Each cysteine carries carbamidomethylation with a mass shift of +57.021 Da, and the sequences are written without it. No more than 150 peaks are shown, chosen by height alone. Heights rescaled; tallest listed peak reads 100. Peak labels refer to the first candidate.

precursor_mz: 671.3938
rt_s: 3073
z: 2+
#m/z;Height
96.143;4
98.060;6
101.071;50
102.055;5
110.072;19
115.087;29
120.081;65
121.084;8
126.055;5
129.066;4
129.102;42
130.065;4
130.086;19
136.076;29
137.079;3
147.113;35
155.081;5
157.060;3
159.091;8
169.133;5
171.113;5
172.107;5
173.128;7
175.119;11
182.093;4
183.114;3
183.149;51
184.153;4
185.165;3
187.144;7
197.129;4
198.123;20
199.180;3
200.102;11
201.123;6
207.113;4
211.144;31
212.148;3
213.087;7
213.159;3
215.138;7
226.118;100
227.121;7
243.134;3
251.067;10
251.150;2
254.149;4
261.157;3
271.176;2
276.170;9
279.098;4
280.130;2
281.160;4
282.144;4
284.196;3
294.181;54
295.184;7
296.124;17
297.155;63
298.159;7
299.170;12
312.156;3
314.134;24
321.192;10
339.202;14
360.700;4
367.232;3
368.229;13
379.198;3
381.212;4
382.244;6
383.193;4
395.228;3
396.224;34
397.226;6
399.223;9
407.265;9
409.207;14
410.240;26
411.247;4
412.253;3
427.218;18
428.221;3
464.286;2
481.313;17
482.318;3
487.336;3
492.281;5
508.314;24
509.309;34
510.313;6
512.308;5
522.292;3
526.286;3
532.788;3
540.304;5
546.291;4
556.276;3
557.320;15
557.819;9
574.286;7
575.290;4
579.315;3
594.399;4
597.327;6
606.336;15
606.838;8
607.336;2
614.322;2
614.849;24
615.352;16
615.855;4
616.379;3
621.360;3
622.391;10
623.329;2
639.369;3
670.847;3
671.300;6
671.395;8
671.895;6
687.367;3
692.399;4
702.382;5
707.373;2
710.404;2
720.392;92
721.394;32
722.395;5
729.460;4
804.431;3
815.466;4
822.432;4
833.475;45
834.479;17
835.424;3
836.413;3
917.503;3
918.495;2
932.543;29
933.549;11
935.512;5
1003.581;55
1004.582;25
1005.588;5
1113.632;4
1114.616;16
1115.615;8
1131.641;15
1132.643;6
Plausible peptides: unidentified

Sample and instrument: For digestion, trypsin was used. Instrument = Q Exactive; fragmentation = HCD.